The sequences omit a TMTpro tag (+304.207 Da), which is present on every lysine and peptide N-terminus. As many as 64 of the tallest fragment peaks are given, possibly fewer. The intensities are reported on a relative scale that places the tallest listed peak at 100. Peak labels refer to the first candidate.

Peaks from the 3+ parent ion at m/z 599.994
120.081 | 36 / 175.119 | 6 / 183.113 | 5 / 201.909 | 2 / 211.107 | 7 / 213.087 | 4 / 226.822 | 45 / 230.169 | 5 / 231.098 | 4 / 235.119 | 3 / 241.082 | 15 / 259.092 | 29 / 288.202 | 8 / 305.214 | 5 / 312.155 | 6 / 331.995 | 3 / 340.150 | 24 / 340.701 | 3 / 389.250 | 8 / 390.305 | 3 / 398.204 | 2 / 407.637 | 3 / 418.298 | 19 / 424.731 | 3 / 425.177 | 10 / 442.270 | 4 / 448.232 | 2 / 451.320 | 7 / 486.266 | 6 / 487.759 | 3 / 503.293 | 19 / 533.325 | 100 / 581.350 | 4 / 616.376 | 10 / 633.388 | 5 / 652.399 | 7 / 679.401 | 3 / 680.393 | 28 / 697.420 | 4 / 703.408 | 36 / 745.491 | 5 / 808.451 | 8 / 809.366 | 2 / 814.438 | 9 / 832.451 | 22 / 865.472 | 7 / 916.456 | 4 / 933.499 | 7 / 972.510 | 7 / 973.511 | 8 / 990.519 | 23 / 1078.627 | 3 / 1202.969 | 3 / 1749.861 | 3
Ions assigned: 120.081: immonium F | 175.119: y1 | 213.087: internal-TE-H2O | 231.098: internal-TE | 288.202: y2 | 305.214: intact tag | 389.250: y3 | 390.305: a1 | 418.298: b1 | 486.266: y4-NH3 | 503.293: y4 | 533.325: b2 | 616.376: y5 | 652.399: a3 | 680.393: b3 | 703.408: y6 | 808.451: b4 | 814.438: y7-H2O | 832.451: y7 | 865.472: b5 | 933.499: y8 | 972.510: y9-H2O | 973.511: y9-H2O iso1 | 990.519: y9
Assignment: LDFQGTESLNTLR
Reliability: confident, 99%
Chemical formula: C72[13C]7H129N19[15N]2O26
Monoisotopic mass: 1796.9593 Da
Intensity explained: 64%
Bonds covered: 12 of 12
Order taken from the database: none

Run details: Peptides were generated by digestion with trypsin. The experiment used Orbitrap Fusion Lumos as its mass spectrometer.